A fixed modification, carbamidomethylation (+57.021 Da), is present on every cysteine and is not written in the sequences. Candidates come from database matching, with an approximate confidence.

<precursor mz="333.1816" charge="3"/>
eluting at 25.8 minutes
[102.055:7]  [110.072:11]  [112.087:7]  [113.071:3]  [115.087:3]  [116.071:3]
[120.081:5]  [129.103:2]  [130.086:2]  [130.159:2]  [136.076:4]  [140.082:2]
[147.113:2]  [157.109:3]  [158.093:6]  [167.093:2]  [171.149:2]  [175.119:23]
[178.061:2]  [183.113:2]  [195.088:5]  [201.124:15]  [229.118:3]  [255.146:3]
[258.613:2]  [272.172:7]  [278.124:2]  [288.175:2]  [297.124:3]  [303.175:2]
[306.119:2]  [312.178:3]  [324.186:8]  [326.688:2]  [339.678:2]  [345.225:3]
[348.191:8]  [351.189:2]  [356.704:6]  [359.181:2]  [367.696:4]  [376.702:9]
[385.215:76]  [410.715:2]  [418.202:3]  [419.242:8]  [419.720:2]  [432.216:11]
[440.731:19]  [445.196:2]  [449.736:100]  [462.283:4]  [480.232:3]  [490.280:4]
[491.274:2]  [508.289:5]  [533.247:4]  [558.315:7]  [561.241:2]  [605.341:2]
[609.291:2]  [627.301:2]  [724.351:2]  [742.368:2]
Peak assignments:
102.06 immonium E
110.07 immonium H
112.09 immonium R-NH3
120.08 immonium F
157.11 y1-H2O
158.09 y1-NH3
167.09 internal GH-CO
175.12 y1
195.09 internal GH
201.12 a2
229.12 b2
255.15 y2-NH3
272.17 y2
288.18 y4^2
348.19 y5-NH3^2
351.19 internal GHR
356.70 y5^2
376.70 y6-NH3^2
385.22 y6^2
419.24 y3
440.73 y7-H2O^2
449.74 y7^2
480.23 internal EGHR
558.32 y4-NH3
Top candidate: VEGHRFPR
How sure: near certain, 99%
Lower-ranked matches: none
Modified residues: none; Molecular formula: C44H68N16O11; Mass error: -2.4 ppm; Cleavages seen: 7 of 7; From protein: Aminoacylase-1 (ACY1, Q03154); Residues: 130-137; Taxon: Homo sapiens; Precursor neutral mass: 996.523 Da; Order taken from the database: none

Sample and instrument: The analysed material came from Homo sapiens. Experimental condition: method: Q Exactive, LC-MS/MS. Proteolytic enzyme: trypsin. MS/MS fragmentation: HCD.